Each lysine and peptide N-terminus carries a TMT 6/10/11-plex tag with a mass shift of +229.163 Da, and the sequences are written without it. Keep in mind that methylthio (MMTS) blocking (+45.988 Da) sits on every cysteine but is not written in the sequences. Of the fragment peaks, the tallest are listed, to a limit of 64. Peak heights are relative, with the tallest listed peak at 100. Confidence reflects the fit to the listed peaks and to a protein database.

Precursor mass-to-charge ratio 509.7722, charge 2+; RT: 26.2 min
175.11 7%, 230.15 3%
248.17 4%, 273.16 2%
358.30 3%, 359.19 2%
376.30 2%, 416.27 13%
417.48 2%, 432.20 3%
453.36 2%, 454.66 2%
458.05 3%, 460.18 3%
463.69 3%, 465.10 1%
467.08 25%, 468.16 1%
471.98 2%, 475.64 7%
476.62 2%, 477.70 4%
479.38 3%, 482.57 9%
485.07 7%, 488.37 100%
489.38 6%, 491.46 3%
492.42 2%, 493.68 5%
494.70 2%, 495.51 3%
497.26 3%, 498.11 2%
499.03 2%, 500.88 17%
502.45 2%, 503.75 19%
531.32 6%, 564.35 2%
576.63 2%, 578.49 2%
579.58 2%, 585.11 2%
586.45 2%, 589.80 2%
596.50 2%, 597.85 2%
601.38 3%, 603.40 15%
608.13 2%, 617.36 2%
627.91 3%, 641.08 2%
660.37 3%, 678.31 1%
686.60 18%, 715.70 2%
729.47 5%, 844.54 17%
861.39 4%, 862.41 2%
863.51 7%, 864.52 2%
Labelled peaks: y(1) = 175.11; y(4) = 488.37; y(5) = 603.40; b(2) = 416.27; b(3) = 531.32; b(6) = 844.54; prec-H2O^2+ = 500.88; y(4) M+1 = 489.38
Top hit: EGDELAR (fair, 75%); or TEAESPR (speculative, 5%)
The evidence is split between these peptides.

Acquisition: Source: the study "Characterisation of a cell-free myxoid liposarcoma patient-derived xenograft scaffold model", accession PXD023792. Organism of origin: Homo sapiens. Conditions of this sample: material: decellularised tumour scaffold; clinical group: myxoid liposarcoma. Proteolysis was carried out with trypsin. MS instrument: Orbitrap Fusion | fragmentation: CID. Expect fragment mass errors of up to 0.5 m/z.